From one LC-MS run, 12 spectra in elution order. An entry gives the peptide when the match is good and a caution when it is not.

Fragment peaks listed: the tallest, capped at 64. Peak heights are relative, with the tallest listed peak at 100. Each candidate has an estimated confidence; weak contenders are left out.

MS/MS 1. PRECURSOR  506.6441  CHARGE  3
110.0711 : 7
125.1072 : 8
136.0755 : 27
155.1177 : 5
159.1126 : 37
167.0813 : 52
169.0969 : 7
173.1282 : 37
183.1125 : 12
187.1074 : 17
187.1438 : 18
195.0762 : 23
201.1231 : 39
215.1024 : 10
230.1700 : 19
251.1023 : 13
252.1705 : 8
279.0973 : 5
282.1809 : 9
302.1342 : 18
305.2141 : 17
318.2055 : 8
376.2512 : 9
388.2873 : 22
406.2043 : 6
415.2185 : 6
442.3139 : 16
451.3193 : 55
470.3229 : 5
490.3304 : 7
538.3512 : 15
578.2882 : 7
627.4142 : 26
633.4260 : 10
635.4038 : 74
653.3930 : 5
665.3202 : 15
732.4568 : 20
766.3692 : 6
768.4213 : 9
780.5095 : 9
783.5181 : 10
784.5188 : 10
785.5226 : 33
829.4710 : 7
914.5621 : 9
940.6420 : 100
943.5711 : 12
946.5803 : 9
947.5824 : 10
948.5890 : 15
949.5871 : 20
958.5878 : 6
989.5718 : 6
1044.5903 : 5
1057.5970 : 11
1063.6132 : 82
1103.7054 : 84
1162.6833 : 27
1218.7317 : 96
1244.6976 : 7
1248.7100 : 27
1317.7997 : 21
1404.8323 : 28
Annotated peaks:
136.0755,Y immonium
173.1282,a2
183.1125,b2-18
201.1231,b2
282.1809,b3-18
302.1342,int(SVD)
305.2141,tag ion
415.2185,b4
442.3139,y2^2
451.3193,y1
653.3930,int(YGK[TMTpro])
768.4213,int(DYGK[TMTpro])
940.6420,y3
1103.7054,y4
1218.7317,y5
1317.7997,y6
1404.8323,y7
Best match: LSVDYGK[TMTpro]K[TMTpro] (prob. 99%)
Theoretical neutral mass: 1516.9110 Da
Error: -0.4 ppm
Backbone bonds with an ion: 7 of 7

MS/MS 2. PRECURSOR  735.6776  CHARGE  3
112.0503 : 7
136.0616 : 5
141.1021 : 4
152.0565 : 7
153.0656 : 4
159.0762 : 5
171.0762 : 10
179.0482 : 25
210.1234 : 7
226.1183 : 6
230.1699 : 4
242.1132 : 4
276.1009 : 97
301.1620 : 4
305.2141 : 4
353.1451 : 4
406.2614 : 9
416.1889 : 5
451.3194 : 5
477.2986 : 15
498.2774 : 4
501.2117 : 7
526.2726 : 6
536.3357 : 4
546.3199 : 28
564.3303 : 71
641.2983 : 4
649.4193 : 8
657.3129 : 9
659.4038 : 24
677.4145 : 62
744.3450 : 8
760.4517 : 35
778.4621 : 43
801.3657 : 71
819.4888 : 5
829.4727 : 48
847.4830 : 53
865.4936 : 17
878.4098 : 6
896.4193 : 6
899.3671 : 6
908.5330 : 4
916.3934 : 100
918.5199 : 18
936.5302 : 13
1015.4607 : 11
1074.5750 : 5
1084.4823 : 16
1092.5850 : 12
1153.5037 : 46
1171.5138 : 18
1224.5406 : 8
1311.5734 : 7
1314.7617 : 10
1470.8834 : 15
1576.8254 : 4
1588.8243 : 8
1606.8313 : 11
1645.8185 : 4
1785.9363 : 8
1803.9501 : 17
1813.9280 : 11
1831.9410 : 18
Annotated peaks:
159.0762,int(AS)
179.0482,y1
226.1183,int(PQ)
276.1009,y2
301.1620,int(GSR)
305.2141,tag ion
406.2614,b1
416.1889,int(DGSR)
477.2986,b2
501.2117,y4
536.3357,a3
546.3199,b3-18
564.3303,b3
649.4193,a4
657.3129,y5
659.4038,b4-18
677.4145,b4
744.3450,y6
760.4517,b5-18
778.4621,b5
801.3657,y7
847.4830,b6-18
865.4936,b6
899.3671,y8-17
908.5330,a7
916.3934,y8
918.5199,b7-18
936.5302,b7
1015.4607,y9
1084.4823,y10-98
1092.5850,b9-98
1171.5138,y11-98
1606.8313,b14-98
1831.9410,b16-98
Best match: [TMTpro]-TASLTSASS[Phospho]VDGSRPQPC[Carbamidomethyl] (prob. 85%) or [TMTpro]-TASLTSAS[Phospho]SVDGSRPQPC[Carbamidomethyl] (prob. 10%)
Theoretical neutral mass: 2204.0105 Da
Error: +0.2 ppm
Backbone bonds with an ion: 15 of 17
Protein: Protein NDRG4 (Ndrg4, Q9Z2L9)
Termini: one end was not made by the enzyme

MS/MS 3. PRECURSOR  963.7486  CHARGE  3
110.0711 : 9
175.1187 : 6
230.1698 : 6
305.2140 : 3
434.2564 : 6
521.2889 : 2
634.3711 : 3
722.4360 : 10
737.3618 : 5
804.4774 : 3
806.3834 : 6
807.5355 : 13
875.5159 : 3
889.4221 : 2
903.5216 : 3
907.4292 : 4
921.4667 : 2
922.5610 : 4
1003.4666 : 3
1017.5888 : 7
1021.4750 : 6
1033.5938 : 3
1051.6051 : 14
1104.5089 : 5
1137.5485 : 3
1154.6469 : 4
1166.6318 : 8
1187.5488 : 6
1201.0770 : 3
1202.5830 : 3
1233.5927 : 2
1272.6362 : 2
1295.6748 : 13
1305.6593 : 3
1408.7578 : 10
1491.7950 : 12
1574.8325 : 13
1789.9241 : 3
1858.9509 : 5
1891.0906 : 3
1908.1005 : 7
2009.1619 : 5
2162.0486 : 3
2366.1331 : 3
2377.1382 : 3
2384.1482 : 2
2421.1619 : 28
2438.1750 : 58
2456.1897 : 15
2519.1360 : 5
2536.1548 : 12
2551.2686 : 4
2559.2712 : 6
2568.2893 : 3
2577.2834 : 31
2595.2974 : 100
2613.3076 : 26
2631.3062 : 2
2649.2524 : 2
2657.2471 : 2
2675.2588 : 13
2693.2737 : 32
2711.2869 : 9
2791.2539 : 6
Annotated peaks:
175.1187,y1
305.2140,tag ion
434.2564,b1
521.2889,b2
737.3618,b4
806.3834,b5-98
807.5355,y4
907.4292,b6-98
922.5610,y5
1021.4750,b7-98
1033.5938,y6-18
1051.6051,y6
1166.6318,y7
1295.6748,y8
1408.7578,y9
1491.7950,y10-98
Best match: [TMTpro]-ESSES[Phospho]TNT[Phospho]T[Phospho]IEDEDTK[TMTpro]VR (prob. 80%) or [TMTpro]-ESSEST[Phospho]NT[Phospho]T[Phospho]IEDEDTK[TMTpro]VR (prob. 15%)
Protein: Calcium/calmodulin-dependent protein kinase type II subunit alpha (Camk2a, P11275)

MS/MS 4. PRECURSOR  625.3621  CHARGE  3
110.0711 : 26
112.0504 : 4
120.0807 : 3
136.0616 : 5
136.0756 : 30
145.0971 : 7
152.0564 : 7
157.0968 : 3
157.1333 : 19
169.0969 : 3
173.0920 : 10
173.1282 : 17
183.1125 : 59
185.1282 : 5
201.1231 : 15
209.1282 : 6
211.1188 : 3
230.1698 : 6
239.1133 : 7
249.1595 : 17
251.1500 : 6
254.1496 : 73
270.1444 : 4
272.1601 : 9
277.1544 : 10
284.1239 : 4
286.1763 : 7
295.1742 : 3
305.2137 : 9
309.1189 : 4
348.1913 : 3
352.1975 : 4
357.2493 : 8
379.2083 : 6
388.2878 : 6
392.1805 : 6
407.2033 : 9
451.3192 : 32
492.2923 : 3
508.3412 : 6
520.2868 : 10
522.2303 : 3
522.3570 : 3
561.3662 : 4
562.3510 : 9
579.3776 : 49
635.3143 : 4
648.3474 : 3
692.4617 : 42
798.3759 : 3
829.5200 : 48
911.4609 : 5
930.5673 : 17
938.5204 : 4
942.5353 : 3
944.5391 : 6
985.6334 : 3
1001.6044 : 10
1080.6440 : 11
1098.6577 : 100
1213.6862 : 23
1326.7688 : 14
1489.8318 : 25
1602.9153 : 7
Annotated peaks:
110.0711,H immonium
136.0756,Y immonium
145.0971,int(TA-28)
157.1333,int(AI-28)
169.0969,int(PA)
173.0920,int(TA)
173.1282,a2
183.1125,b2-18
185.1282,int(AI)
201.1231,b2
211.1188,int(TH-28)
239.1133,int(TH)
249.1595,int(IY-28)
251.1500,int(HL)
254.1496,b3-18
270.1444,int(PAT)
272.1601,b3
277.1544,int(IY)
284.1239,int(DPA)
286.1763,int(TAI)
305.2137,tag ion
348.1913,int(AIY)
352.1975,int(THL)
379.2083,int(HLQ)
392.1805,int(YID)
407.2033,int(PATH)
451.3192,y1
520.2868,int(PATHL)
561.3662,y2-18
562.3510,y2-17
579.3776,y2
648.3474,b12^2
692.4617,y3
829.5200,y4
930.5673,y5
1001.6044,y6
1080.6440,y7-18
1098.6577,y7
1213.6862,y8
1326.7688,y9
1489.8318,y10
1602.9153,y11
Best match: VTAIYIDPATHLQK[TMTpro] (prob. 99%)
Theoretical neutral mass: 1873.0634 Da
Error: +0.6 ppm
Backbone bonds with an ion: 12 of 13
Protein: Fatty acid synthase (Fasn, P12785)

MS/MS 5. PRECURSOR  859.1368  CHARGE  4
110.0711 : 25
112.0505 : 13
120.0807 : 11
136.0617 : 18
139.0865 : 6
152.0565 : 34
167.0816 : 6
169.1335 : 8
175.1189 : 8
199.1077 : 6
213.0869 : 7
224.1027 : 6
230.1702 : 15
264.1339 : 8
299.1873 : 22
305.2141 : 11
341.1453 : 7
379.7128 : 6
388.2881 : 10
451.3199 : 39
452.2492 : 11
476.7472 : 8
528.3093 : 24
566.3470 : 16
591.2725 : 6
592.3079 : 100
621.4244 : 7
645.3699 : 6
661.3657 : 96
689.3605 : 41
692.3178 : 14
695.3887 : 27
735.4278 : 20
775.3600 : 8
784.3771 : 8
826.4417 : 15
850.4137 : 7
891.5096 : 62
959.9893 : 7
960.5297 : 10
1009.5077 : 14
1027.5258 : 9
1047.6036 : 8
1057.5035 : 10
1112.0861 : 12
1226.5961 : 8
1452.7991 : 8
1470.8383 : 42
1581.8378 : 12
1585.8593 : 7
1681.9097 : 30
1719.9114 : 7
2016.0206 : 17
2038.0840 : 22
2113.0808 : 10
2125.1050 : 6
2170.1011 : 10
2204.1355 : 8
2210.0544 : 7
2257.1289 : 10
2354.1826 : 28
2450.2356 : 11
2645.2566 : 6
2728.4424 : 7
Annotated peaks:
110.0711,H immonium
120.0807,F immonium
305.2141,tag ion
451.3199,y1
452.2492,b1
566.3470,y2
592.3079,b3-98
689.3605,b4-98
695.3887,y3
784.3771,y10^2
891.5096,y5
960.5297,y6-98
1027.5258,b8-98
1057.5035,y16-98^2
Best match: [TMTpro]-M[Oxidation]AS[Phospho]PPPSGPPSAAHT[Phospho]PFHQS[Phospho]PVEDK[TMTpro] (prob. 80%) or [TMTpro]-M[Oxidation]AS[Phospho]PPPSGPPS[Phospho]AAHTPFHQS[Phospho]PVEDK[TMTpro] (prob. 15%)

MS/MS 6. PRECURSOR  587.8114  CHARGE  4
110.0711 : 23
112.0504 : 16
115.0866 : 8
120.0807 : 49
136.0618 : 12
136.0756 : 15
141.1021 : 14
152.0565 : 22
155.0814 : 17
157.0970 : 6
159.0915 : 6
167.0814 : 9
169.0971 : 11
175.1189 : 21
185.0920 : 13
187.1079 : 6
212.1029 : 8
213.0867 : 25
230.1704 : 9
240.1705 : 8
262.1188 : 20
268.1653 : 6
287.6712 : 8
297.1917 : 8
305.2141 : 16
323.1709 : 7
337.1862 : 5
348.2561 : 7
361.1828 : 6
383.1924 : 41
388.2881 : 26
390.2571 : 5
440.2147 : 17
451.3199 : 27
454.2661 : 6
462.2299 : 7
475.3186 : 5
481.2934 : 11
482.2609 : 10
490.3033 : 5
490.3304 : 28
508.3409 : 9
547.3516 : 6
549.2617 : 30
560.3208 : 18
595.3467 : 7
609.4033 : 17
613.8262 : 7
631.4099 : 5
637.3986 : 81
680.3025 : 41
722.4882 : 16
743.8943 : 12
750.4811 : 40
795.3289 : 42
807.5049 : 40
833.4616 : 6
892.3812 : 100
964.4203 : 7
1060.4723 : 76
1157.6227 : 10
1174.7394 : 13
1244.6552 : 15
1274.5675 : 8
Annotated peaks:
120.0807,F immonium
141.1021,int(PA-28)
155.0814,int(GP)
169.0971,int(PA)
175.1189,y1
185.0920,int(PD-28)
212.1029,int(GPG)
213.0867,int(PD)
268.1653,int(IGP)
305.2141,tag ion
361.1828,y3
383.1924,int(PGID)
462.2299,y4
481.2934,b7^2
482.2609,int(PGIDV)
490.3304,b2
549.2617,y5
595.3467,b9^2
609.4033,a3
637.3986,b3
680.3025,y6
722.4882,a4
750.4811,b4
795.3289,y7
807.5049,b5
892.3812,y8
1060.4723,y10
1274.5675,y12
Best match: K[TMTpro]GFIGPGIDVPAPDMSTGER (prob. 99%)
Theoretical neutral mass: 2347.2167 Da
Error: -0.1 ppm
Backbone bonds with an ion: 15 of 19
Protein: Glutamate dehydrogenase 1, mitochondrial (Glud1, P10860)

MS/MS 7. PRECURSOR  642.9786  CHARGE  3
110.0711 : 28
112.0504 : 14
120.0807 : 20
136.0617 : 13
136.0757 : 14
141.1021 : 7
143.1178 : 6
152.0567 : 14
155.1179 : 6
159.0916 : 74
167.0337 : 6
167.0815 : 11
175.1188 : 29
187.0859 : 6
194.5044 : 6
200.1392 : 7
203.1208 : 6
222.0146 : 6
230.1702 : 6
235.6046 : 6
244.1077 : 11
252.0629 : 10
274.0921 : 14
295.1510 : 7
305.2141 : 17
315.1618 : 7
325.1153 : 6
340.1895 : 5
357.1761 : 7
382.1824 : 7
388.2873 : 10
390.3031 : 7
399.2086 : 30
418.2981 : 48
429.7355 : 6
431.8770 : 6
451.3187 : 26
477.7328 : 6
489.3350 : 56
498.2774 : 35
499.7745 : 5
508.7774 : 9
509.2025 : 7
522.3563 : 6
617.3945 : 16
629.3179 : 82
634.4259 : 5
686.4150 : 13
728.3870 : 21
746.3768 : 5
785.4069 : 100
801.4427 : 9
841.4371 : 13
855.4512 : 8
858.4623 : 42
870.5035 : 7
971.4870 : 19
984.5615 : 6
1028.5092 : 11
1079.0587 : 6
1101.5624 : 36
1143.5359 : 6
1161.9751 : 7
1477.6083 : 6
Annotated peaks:
110.0711,H immonium
159.0916,W immonium
175.1188,y1
244.1077,int(GW)
295.1510,y2-17
305.2141,tag ion
315.1618,y5^2
382.1824,y3-17
390.3031,a1
399.2086,y3
418.2981,b1
477.7328,y8-17^2
489.3350,b2
498.2774,y4
617.3945,b3
629.3179,y5
686.4150,b4-98
728.3870,y6
785.4069,y7
801.4427,b5-98
858.4623,b6-98
971.4870,y8
1028.5092,y9
1101.5624,b8-98
1143.5359,y10
Best match: [TMTpro]-LAQS[Phospho]N[Deamidated]GWGVMVSHR (prob. 90%)
Theoretical neutral mass: 1925.9144 Da
Error: -0.2 ppm
Backbone bonds with an ion: 12 of 13

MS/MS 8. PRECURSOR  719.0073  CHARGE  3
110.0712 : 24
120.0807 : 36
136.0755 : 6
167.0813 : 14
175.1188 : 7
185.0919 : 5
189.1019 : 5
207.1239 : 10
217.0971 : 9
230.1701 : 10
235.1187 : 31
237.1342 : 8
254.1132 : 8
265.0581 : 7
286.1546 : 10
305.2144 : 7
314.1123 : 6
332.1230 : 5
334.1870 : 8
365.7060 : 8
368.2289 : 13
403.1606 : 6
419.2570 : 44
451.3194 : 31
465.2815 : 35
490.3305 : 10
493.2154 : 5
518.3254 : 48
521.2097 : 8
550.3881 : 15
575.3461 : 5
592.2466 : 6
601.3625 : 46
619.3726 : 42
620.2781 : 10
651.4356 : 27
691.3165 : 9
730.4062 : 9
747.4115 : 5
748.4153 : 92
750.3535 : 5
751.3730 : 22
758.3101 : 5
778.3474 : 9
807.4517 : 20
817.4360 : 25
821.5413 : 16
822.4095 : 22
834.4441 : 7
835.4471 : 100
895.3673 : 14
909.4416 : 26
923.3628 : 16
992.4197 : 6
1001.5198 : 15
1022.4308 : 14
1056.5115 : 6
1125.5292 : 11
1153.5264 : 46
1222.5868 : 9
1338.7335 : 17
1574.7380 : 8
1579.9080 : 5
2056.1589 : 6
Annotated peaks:
110.0712,H immonium
120.0807,F immonium
167.0813,int(SP-18)
185.0919,int(SP)
207.1239,int(PH-28)
235.1187,int(PH)
237.1342,int(HV)
265.0581,int(PS[Phospho])
305.2144,tag ion
334.1870,int(PHV)
368.2289,y3
419.2570,b1
465.2815,y4
490.3305,a2
518.3254,b2
601.3625,b3-18
619.3726,b3
730.4062,b4-18
748.4153,b4
751.3730,y7
807.4517,a5
817.4360,b5-18
822.4095,y8
835.4471,b5
909.4416,y9
1001.5198,b7-98
1056.5115,y10
1125.5292,y11-98
1222.5868,y12-98
Best match: [TMTpro]-NVTESPS[Phospho]FSAGDNPHVL (prob. 90%) or [TMTpro]-NVTES[Phospho]PSFSAGDNPHVL (prob. 5%)
Theoretical neutral mass: 2153.9955 Da
Error: +2.1 ppm
Backbone bonds with an ion: 11 of 16
Termini: one end was not made by the enzyme

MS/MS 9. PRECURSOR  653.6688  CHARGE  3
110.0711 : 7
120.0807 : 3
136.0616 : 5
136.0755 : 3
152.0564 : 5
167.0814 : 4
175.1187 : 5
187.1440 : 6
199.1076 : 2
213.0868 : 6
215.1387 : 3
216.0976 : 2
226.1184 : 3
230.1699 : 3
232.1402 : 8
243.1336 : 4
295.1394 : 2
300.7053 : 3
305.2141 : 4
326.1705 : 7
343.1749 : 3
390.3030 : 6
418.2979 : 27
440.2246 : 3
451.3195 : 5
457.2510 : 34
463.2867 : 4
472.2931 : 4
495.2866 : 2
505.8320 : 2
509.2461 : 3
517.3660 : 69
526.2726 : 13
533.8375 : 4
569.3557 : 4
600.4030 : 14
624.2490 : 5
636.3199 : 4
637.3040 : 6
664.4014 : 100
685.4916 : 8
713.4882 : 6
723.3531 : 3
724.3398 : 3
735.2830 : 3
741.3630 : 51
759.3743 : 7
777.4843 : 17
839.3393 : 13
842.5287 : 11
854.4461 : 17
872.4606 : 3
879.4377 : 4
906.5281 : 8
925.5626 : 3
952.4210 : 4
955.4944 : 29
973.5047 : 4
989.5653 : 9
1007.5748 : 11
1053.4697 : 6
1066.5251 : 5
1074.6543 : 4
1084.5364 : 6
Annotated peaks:
175.1187,y1
187.1440,int(TL-28)
215.1387,int(TL)
216.0976,int(SQ)
226.1184,int(PQ)
232.1402,y2
243.1336,int(LE)
305.2141,tag ion
343.1749,y3-17
390.3030,a1
418.2979,b1
440.2246,y4-17
457.2510,y4
517.3660,b2
526.2726,y5-98
600.4030,b3-64
624.2490,y5
664.4014,b3
713.4882,b4-64
735.2830,y6-17
741.3630,y7-98
777.4843,b4
839.3393,y7
842.5287,b5-64
854.4461,y8-98
906.5281,b5
952.4210,y8
955.4944,y9-98
989.5653,b6-18
1007.5748,b6
1053.4697,y9
1084.5364,y10-98
Best match: [TMTpro]-LVM[Oxidation]LETLSQS[Phospho]PQGR (prob. 99%)
Theoretical neutral mass: 1957.9869 Da
Error: -1.2 ppm
Backbone bonds with an ion: 11 of 13
Protein: Poly(rC) binding protein 1 (Pcbp1, A0A8I6AH91)
Termini: one end was not made by the enzyme

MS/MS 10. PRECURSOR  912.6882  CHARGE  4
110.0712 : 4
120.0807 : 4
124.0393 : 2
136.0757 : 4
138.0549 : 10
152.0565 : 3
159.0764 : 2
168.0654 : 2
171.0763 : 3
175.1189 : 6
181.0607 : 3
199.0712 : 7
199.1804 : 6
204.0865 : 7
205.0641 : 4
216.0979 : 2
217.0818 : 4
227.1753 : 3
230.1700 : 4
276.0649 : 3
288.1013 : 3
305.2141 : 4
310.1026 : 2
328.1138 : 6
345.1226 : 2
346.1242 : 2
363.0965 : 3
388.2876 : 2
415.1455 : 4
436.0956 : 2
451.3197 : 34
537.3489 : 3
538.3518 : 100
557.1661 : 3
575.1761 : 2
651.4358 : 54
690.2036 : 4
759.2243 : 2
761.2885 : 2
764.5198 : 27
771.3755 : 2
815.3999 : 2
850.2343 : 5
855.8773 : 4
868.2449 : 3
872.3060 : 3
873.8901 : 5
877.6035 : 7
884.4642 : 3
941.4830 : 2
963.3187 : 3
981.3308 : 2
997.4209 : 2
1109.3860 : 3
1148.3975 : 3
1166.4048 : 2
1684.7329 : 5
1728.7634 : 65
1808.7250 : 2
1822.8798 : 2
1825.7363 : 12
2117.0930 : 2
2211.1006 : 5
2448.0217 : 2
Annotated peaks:
110.0712,H immonium
120.0807,F immonium
159.0764,int(GT)
199.0712,b2-18
199.1804,int(LL-28)
205.0641,int(GM[Oxidation])
216.0979,int(GGT)
217.0818,b2
227.1753,int(LL)
276.0649,int(C[Carbamidomethyl]D)
305.2141,tag ion
328.1138,b3-18
346.1242,b3
363.0965,int(SC[Carbamidomethyl]D)
415.1455,b4-18
436.0956,int(C[Carbamidomethyl]DC[Carbamidomethyl])
451.3197,y1
538.3518,y2
575.1761,b5-18
651.4358,y3
690.2036,b6-18
764.5198,y4
850.2343,b7-18
868.2449,b7
877.6035,y5
963.3187,b8-18
981.3308,b8
1109.3860,b9
1148.3975,b10-18
1166.4048,b10
2448.0217,b24-18
Best match: ESESC[Carbamidomethyl]DC[Carbamidomethyl]LQGFQLTHSLGGGTGSGM[Oxidation]GTLLISK[TMTpro] (prob. 90%)
Theoretical neutral mass: 3646.7238 Da
Error: -0.0 ppm
Backbone bonds with an ion: 11 of 31

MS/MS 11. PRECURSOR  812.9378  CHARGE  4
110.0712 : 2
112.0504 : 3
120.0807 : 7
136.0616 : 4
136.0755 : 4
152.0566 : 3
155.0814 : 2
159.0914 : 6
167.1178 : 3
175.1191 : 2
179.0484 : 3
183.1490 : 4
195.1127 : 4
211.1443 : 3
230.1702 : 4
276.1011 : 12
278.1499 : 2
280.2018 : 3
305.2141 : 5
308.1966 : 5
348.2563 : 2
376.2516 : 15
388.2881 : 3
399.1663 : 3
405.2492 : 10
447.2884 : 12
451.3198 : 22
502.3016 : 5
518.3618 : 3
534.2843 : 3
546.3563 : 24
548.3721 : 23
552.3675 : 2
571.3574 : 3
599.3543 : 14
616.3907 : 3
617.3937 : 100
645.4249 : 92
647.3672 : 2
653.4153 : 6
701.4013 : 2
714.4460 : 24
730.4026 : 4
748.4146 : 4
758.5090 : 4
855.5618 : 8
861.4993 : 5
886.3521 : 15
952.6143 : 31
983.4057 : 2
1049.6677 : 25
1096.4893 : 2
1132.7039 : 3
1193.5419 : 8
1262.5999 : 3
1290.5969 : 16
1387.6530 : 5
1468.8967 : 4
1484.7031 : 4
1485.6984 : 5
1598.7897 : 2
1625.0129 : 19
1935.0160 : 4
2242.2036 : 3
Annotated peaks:
155.0814,int(PG)
167.1178,int(PP-28)
183.1490,int(PL-28)
195.1127,int(PP)
211.1443,int(PL)
305.2141,tag ion
308.1966,int(PPL)
348.2563,a1
376.2516,b1
405.2492,int(PPPL)
447.2884,b2
451.3198,y1
502.3016,int(PPPPL)
518.3618,a3
546.3563,b3
548.3721,y2
599.3543,int(PPPPPL)
617.3937,b4
645.4249,y3
714.4460,b5
758.5090,y4
855.5618,y5
952.6143,y6
1049.6677,y7
1132.7039,y8-98
1935.0160,y17-98
2242.2036,y20-98
Best match: [TMTpro]-AAVAPPPPPLPGSSNSGSET[Phospho]PPPLPPK[TMTpro] isolated at M+1 (prob. 55%) or [TMTpro]-AAVAPPPPPLPGSSNS[Phospho]GSETPPPLPPK[TMTpro] isolated at M+1 (prob. 10%) or [TMTpro]-AAVAPPPPPLPGSS[Phospho]NSGSETPPPLPPK[TMTpro] isolated at M+1 (prob. 10%) or [TMTpro]-AAVAPPPPPLPGS[Phospho]SNSGSETPPPLPPK[TMTpro] isolated at M+1 (prob. 10%)
Protein: WAS/WASL-interacting protein family member 3 (Wipf3, Q9Z0G8)

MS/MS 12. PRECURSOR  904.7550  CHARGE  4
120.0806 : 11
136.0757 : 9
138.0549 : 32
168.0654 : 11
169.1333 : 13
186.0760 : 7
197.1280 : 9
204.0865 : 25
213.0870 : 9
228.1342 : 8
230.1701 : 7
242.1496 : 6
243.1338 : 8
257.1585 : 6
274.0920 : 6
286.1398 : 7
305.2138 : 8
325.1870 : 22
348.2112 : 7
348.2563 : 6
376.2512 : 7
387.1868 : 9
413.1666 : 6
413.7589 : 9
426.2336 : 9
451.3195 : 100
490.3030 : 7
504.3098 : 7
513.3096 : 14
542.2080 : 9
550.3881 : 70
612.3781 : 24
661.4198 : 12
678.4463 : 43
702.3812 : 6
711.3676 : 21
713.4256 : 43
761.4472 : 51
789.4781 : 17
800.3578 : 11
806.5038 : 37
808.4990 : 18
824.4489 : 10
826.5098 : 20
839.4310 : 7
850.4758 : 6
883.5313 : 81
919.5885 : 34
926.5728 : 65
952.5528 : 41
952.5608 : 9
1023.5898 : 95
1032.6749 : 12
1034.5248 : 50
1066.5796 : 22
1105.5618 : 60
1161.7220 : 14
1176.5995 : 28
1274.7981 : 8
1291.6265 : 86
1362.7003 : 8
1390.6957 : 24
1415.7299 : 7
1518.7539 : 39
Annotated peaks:
169.1333,int(PV-28)
197.1280,int(PV)
228.1342,int(VQ)
242.1496,int(LQ)
243.1338,int(LE)
257.1585,b2^2
286.1398,int(ADV)
305.2138,tag ion
325.1870,int(VQP)
348.2112,b4-18^2
348.2563,a1
376.2512,b1
387.1868,int(TGLD)
413.7589,b5^2
426.2336,int(PVQT)
451.3195,y1
513.3096,b2
550.3881,y2
612.3781,b3
661.4198,y3-17
678.4463,y3
713.4256,b4
789.4781,y4-17
806.5038,y4
808.4990,y11^2
826.5098,b5
883.5313,b6
919.5885,y5
1032.6749,y6
1034.5248,b7
1105.5618,b8
1161.7220,y7
1176.5995,b9
1274.7981,y8
1291.6265,b10
1362.7003,a11
1390.6957,b11
1518.7539,b12
Best match: [TMTpro]-AHVTLGC[Trioxidation]AADVQPVQTGLDLLEILQQVK[TMTpro] (prob. 90%)
Theoretical neutral mass: 3614.9839 Da
Error: +1.9 ppm
Backbone bonds with an ion: 21 of 27
Protein: 2',3'-cyclic-nucleotide 3'-phosphodiesterase (Cnp, P13233)

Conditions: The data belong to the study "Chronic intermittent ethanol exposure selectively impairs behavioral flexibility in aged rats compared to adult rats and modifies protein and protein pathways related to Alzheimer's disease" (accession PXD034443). The sample was obtained from Rattus norvegicus. Sample conditions: material: hippocampus; time: young adult (8 weeks old at start); extract: phosphopeptide enrichment; tmt mix: ethanol gavage and water gavage rats; fraction: 10. The peptides come from proteins digested with trypsin. Instrument = Q Exactive HF.